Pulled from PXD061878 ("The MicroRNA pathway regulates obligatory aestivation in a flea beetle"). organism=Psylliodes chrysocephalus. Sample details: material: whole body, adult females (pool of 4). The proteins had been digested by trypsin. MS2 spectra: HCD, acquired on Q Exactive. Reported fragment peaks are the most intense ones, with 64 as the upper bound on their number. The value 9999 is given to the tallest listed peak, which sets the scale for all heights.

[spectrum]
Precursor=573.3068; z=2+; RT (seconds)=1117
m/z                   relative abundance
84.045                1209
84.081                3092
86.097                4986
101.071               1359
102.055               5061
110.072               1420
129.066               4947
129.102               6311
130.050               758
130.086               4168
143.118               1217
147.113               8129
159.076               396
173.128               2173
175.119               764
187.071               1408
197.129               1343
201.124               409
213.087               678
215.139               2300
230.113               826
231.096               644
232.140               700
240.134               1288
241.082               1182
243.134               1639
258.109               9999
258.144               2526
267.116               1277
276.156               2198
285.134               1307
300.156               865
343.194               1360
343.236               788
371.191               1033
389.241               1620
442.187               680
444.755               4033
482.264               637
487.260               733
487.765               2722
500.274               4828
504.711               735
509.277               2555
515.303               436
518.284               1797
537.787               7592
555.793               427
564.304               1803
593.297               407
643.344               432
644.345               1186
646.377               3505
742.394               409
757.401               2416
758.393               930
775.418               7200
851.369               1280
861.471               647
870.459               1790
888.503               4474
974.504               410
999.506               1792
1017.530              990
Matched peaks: 84.045: immonium E-H2O, 84.081: immonium K-NH3, 86.097: immonium L/I, 101.071: a2+, 102.055: immonium E, 129.066: b2+, 129.102: y1-H2O+, 130.086: y1-NH3+, 147.113: y1+, 159.076: internal GE-CO, 187.071: internal GE, 215.139: internal EI-CO, 230.113: a3+, 243.134: internal EI, 258.109: b3+, 258.144: y2-H2O+, 276.156: y2+, 300.156: internal GEI, 371.191: b4+, 389.241: y3+, 444.755: y7++, 500.274: y4-H2O+, 509.277: y8++, 518.284: y4+, 537.787: y9++, 564.304: parent-H2O++, 646.377: y5+, 757.401: y6-H2O+, 758.393: y6-NH3+, 775.418: y6+, 870.459: b8+, 888.503: y7+, 999.506: b9+
Possible sequences: {"AGEIEKELEK": "99%"}
Theoretical neutral mass: 1144.5976 Da
Intensity explained: 79%
Backbone bonds with an ion: 9 of 9
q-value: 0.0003
Protein's organism: Psylliodes chrysocephalus
Stretches of unproven order: none